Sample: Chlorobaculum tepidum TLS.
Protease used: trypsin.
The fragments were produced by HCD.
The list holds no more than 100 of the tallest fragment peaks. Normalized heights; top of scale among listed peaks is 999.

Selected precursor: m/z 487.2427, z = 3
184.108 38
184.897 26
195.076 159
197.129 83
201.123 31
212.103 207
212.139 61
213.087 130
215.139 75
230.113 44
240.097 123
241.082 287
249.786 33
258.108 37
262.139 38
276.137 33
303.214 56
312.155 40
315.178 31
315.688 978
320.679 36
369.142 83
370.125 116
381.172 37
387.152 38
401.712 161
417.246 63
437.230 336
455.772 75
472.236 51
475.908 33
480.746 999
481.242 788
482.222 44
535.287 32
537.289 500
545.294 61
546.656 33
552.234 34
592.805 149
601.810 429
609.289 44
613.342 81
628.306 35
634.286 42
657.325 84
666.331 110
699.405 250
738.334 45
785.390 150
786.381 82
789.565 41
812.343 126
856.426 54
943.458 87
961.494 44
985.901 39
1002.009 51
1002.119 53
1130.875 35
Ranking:
1. QEELSAGDGRIER (0.99)
Chemical formula: C58H98N20O24
Bond coverage: 8 of 12
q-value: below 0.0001
Protein: 3-phosphoshikimate 1-carboxyvinyltransferase (aroA, Q8KB71)
Residues: 59-71
Species: Chlorobaculum tepidum
Precursor neutral mass: 1458.706 Da
Order taken from the database: G7-D8, G9-R10, I11-R13
Labelled peaks:
m/z 201.123: int LS
m/z 230.113: a2
m/z 240.097: b2-H2O
m/z 241.082: b2-NH3
m/z 258.108: b2
m/z 315.688: y5²⁺
m/z 369.142: b3-H2O
m/z 370.125: b3-NH3
m/z 387.152: b3
m/z 401.712: y7²⁺
m/z 417.246: y3
m/z 437.230: y8²⁺
m/z 472.236: y9-NH3²⁺
m/z 480.746: y9²⁺
m/z 481.242: prec-H2O³⁺
m/z 482.222: b4-H2O
m/z 537.289: y10²⁺
m/z 592.805: y11-H2O²⁺
m/z 601.810: y11²⁺
m/z 613.342: y5-NH3
m/z 657.325: y12-H2O²⁺
m/z 666.331: y12²⁺
m/z 785.390: y7-NH3
m/z 812.343: b8-H2O
m/z 856.426: y8-NH3
m/z 943.458: y9-NH3